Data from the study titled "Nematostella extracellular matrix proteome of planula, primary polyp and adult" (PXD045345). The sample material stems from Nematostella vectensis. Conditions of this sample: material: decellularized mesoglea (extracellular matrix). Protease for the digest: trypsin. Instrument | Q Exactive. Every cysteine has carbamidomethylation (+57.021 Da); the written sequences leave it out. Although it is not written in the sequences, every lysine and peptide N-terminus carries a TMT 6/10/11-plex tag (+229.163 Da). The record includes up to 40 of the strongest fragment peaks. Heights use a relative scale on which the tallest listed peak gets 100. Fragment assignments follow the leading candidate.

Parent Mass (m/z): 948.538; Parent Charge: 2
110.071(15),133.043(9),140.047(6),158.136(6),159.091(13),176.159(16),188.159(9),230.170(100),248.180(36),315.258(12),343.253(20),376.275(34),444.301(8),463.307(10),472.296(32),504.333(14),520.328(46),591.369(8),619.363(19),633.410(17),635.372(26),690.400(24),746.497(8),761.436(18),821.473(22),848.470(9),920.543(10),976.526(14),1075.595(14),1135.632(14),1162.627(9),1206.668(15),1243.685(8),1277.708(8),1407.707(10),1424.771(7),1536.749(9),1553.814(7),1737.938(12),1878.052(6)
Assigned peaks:
- 230.170: cleaved tag
- 315.258: a1
- 343.253: b1
- 376.275: y1
- 444.301: a2
- 472.296: b2
- 504.333: y2
- 591.369: a3
- 619.363: b3
- 635.372: y3
- 690.400: b4
- 761.436: b5
- 821.473: y5
- 848.470: b6
- 920.543: y6
- 976.526: b7
- 1075.595: b8
- 1135.632: y8
- 1162.627: b9
- 1206.668: y9
- 1243.685: b10-H2O
- 1277.708: y10
- 1424.771: y11
- 1553.814: y12
Sequences that fit:
#1 LEFAASQVSVMQK (secure, 99%)
PTMs: only the fixed ones | Molecular formula: C79[13C]8H144N18[15N]2O24S | Matched intensity: 66% | Backbone bonds with an ion: 12 of 12 | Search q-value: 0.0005 | Source protein: Dynein axonemal heavy chain 7 (NEMVEDRAFT_v1g246369, A7SNG1) | Protein positions: 2597-2609